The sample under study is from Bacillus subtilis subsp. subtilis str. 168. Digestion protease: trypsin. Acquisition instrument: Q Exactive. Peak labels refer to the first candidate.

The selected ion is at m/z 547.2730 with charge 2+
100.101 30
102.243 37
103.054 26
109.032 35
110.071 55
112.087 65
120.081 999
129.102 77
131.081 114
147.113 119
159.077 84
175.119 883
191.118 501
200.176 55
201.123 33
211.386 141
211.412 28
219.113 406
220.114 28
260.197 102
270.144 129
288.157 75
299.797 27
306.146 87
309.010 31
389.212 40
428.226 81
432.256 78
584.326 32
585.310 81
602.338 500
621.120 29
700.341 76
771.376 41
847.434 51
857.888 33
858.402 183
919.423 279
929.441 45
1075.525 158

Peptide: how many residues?
Peptide length = 10 residues.

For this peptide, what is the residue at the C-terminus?
R (arginine).

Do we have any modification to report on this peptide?
No modifications to list.

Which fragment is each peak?
175.12 [y1], 389.21 [y3], 602.34 [y5], 219.11 [b2], 306.15 [b3], 919.42 [b9], 584.33 [y5-H2O], 585.31 [y5-NH3], 700.34 [y6-NH3], 771.38 [y7-NH3], 858.40 [y8-NH3], 929.44 [y9-NH3], 191.12 [a2], 131.08 [AS-CO internal], 159.08 [AS internal], 428.23 [DGRV internal], 112.09 [imm R-NH3], 120.08 [imm F]

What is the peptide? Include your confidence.
FASADGRVDR - 99%